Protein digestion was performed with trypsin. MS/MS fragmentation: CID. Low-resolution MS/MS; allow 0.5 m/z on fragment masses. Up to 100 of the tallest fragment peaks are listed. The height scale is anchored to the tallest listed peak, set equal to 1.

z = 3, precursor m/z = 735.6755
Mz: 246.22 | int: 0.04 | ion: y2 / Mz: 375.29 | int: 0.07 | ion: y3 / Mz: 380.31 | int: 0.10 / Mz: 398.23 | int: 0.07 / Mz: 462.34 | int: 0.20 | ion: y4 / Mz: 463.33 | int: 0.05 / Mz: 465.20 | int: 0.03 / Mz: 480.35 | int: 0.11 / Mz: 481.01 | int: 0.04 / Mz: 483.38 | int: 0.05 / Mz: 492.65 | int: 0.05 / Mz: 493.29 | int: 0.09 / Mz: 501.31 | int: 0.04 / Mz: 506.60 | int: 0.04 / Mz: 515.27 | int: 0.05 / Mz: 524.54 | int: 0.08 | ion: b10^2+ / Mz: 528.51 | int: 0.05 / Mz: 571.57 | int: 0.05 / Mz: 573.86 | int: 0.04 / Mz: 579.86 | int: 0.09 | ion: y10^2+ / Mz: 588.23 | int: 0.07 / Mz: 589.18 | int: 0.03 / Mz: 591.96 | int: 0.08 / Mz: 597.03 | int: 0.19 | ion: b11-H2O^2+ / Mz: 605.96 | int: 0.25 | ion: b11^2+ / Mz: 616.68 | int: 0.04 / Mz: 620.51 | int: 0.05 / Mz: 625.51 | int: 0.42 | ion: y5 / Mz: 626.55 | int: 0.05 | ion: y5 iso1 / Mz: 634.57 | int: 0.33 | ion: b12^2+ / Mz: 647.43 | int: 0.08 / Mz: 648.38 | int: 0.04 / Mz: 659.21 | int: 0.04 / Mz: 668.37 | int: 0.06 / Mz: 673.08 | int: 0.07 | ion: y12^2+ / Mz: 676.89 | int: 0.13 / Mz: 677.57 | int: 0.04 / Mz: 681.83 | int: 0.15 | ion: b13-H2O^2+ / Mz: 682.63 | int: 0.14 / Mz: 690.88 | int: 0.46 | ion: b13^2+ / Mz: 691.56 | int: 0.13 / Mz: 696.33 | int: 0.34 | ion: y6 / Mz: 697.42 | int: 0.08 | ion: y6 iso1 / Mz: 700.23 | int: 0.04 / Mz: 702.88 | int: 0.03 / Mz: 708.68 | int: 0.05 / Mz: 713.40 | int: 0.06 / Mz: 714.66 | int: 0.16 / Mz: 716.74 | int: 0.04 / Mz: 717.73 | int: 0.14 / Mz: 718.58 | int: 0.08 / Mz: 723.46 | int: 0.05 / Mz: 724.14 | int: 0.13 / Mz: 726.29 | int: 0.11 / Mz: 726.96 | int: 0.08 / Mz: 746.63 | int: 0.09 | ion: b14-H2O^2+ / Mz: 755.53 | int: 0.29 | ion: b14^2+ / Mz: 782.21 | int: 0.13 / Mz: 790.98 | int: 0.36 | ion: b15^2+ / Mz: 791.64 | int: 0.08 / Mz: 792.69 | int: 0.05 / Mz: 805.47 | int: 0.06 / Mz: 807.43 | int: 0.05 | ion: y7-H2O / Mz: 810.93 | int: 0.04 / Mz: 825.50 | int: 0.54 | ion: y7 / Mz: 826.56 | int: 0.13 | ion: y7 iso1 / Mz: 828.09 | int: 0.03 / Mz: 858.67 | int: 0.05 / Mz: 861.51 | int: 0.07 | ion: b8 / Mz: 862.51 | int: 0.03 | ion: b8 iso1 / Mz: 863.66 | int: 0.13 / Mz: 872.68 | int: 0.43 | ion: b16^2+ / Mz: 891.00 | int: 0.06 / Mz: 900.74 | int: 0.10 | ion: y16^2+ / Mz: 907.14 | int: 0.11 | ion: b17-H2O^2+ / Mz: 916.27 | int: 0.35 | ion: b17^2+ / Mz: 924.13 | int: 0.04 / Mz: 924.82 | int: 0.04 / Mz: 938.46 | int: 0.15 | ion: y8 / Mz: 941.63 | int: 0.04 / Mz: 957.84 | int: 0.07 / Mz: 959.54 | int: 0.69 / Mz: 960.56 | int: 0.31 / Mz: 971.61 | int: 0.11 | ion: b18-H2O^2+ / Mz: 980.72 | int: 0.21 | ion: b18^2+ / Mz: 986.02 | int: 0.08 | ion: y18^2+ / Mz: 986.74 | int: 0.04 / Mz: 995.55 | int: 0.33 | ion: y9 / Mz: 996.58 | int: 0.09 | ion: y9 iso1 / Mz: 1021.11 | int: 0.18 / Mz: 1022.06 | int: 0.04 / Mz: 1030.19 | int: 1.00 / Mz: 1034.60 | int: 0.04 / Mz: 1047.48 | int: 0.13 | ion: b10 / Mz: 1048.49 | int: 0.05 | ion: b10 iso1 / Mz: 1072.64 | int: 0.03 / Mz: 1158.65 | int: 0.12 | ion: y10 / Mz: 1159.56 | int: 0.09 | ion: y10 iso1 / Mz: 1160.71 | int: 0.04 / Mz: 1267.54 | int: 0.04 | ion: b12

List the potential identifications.
M(ox)SGNGRELGEYGLEAYSEVK, confident, 99%

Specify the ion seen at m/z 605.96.
What appears at m/z 605.96 is b11^2+, namely the first 11 residues (MSGNGRELGEY), charge 2+.

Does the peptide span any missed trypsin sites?
1 missed, following R6.

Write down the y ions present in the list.
y2, y3, y4, y5, y6, y7, y8, y9, y10, y12, y16 and y18.